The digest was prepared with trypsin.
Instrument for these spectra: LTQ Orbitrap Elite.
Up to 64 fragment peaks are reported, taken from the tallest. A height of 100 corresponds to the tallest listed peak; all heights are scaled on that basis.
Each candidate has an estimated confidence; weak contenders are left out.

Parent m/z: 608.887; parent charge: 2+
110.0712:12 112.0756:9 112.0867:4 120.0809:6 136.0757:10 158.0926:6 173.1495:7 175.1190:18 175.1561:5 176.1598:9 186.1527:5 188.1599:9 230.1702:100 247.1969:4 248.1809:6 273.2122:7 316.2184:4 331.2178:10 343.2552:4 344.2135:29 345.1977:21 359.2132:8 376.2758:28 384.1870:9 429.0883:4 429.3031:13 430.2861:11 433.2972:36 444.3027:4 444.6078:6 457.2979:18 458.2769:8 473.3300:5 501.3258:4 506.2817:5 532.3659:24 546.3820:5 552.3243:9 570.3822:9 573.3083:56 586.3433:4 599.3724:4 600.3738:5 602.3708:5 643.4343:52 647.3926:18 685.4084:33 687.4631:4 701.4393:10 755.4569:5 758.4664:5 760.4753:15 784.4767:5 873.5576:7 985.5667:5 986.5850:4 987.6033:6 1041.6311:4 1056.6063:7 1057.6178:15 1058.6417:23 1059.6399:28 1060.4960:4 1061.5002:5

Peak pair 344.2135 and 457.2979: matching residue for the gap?
Measured gap 113.0844 versus residue mass 113.0841: a match to leucine or isoleucine (L/I).

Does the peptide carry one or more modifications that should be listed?
Yes, the peptide is modified: a TMT 6/10/11-plex tag on the N-terminus and a TMT 6/10/11-plex tag on K7.

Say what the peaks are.
y1 376.2758
y2 433.2972
y3 532.3659
y4 647.3926
y5 760.4753
y6 873.5576
b1 344.2135
b2 457.2979
b3 570.3822
b4 685.4084
b5 784.4767
a1 316.2184
a2 429.3031
prec-NH3++ 600.3738
intact tag 230.1702

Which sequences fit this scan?
[TMT6plex]-NIIDVGK[TMT6plex] (very high, 99%)

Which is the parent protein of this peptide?
Magnesium-dependent phosphatase 1 (Mdp1, D4A4U3), residues 127 to 133.